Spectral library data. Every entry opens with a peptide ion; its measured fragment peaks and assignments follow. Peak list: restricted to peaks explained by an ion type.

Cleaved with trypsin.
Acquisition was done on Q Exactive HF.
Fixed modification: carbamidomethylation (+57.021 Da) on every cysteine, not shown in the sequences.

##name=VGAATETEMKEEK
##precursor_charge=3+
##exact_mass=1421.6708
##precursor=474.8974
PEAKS
129.102 (91) a2
130.086 (29) y1-NH3
147.113 (58) y1
157.097 (30) b2
203.102 (100) y3++
562.762 (17) y9++
598.278 (13) y10++
662.305 (13) y12++
793.374 (14) y6
894.423 (30) y7
1023.465 (16) y8
1124.509 (13) y9
Chance of being right: 99%

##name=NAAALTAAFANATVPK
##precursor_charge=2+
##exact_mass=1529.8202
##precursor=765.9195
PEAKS
120.081 (50) Imm-F
129.102 (56) y1-H2O
147.113 (44) y1
158.092 (28) a2
186.087 (87) b2
197.129 (19) VP internal
201.123 (23) TV internal
239.114 (20) b3-H2O
244.165 (91) y2
257.125 (100) b3
328.161 (72) b4
847.463 (27) y8
918.506 (29) y9
989.539 (25) y10
1090.589 (49) y11
1203.661 (25) y12
Chance of being right: 99%